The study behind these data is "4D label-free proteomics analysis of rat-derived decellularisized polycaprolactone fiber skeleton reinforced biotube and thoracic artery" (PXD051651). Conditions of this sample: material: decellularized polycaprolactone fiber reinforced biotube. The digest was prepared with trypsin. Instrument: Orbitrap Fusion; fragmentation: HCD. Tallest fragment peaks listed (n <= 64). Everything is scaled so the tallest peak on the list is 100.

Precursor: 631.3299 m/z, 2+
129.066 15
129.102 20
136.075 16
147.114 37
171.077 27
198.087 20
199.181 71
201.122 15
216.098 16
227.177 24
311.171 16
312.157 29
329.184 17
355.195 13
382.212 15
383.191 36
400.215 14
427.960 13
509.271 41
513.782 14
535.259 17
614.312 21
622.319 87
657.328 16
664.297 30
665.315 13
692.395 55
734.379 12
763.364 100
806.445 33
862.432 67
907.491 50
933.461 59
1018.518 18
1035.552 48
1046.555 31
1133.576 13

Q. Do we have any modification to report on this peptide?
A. None to report.

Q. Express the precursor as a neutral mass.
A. Neutral mass: 1260.645 Da; formula: (m/z − 1.00728) × 2.

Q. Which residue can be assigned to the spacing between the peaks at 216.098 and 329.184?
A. The peaks are 113.086 apart, matching leucine or isoleucine (L/I) with residue mass 113.084.

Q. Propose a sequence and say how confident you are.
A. QSLAVVEQEMK - 0.90

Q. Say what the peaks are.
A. y1-H2O at 129.102 | y1 at 147.114 | b2-H2O at 198.087 | SL internal at 201.122 | b2 at 216.098 | b3-H2O at 311.171 | b3-NH3 at 312.157 | b3 at 329.184 | b4-H2O at 382.212 | b4-NH3 at 383.191 | b4 at 400.215 | y4 at 535.259 | parent-H2O++ at 622.319 | y5 at 664.297 | y6 at 763.364 | y7 at 862.432 | y8 at 933.461 | y9 at 1046.555 | y10 at 1133.576